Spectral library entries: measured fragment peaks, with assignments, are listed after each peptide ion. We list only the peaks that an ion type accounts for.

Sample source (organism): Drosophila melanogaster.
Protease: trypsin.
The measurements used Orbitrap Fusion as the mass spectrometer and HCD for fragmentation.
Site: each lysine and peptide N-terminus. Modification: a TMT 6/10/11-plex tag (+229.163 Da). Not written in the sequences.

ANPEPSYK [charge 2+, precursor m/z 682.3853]
230.170	100	cleaved tag
273.212	11	a(1)
301.207	21	b(1)
376.275	38	y(1)
387.255	7	a(2)
415.250	24	b(2)
641.345	14	b(4)
723.424	39	y(4)
949.519	17	y(6)
Probability correct: 99%

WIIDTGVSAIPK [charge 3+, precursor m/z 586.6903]
159.077	1	int(TG)
229.118	1	int(ID)
230.170	10	cleaved tag
237.168	9	y(2)++
376.276	15	y(1)
416.249	6	b(1)
473.328	100	y(2)
501.339	1	a(2)
529.334	15	b(2)
642.418	15	b(3)
657.450	2	y(4)
744.482	4	y(5)
757.445	21	b(4)
858.493	10	b(5)
897.504	5	b(6)-H2O
915.514	34	b(6)
986.588	2	a(7)
1014.583	5	b(7)
1083.604	8	b(8)-H2O
1101.615	4	b(8)
1154.641	3	b(9)-H2O
1172.652	3	b(9)
Probability correct: 99%